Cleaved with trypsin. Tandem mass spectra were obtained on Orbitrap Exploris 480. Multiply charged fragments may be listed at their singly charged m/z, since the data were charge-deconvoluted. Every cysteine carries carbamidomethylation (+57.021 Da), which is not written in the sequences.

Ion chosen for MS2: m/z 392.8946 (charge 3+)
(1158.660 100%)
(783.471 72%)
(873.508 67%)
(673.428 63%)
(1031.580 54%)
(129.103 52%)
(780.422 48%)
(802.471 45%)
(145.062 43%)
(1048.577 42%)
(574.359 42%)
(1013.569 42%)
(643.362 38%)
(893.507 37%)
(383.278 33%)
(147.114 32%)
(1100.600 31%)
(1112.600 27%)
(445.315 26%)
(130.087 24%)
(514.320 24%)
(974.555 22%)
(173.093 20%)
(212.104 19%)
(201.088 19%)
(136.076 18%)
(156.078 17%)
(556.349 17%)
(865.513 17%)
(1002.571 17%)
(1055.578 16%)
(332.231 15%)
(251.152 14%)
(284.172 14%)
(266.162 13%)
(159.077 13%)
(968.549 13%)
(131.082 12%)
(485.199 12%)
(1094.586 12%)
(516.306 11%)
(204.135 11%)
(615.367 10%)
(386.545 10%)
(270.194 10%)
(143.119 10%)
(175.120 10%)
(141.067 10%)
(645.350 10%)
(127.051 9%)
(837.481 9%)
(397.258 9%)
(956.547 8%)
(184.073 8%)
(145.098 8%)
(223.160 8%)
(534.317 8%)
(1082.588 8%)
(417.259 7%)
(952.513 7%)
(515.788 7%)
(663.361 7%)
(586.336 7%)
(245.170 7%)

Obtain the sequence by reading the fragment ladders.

Precursor: m/z 392.8946; charge: 3+; neutral mass: 1175.662 Da.

Start at 19.018 (water plus a proton) and follow the y series from the C-terminus:
y1 147.114: +128.096 = K
y2 284.172: +137.058 = H
y3 397.258: +113.086 = L/I
y4 534.317: +137.059 = H
y5 663.361: +129.044 = E
Difference between MH+ and the last y ion: 513.31 = unidentified residues

The b-ion series, read from the N-terminus, with a start of 1.007 (one proton):
b2 270.194: +269.187 = possibly L/I + R
b3 383.278: +113.084 = L/I
b4 514.320: +131.042 = M
b5 643.362: +129.042 = E
b6 780.422: +137.060 = H
b7 893.507: +113.085 = L/I
Gap between the last b ion and the whole peptide (MH+, less water): 265.15 = possibly H + K

What the steps support is <269.187>LMEHLHK; they leave the rest open. I and L are not distinguished.

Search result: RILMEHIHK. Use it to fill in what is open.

The gap of 269.187 is RI, calculated 269.185.
Total: 1175.660 Da calculated, 1175.662 Da from the precursor.

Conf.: confident
Fragment matches:
147.114  y1
284.172  y2
397.258  y3
534.317  y4
663.361  y5
270.194  b2
383.278  b3
514.320  b4
643.362  b5
780.422  b6
893.507  b7
515.788  b8++
129.103  y1-H2O
130.087  y1-NH3
266.162  y2-H2O
516.306  y4-H2O
645.350  y5-H2O
615.367  a5
865.513  a7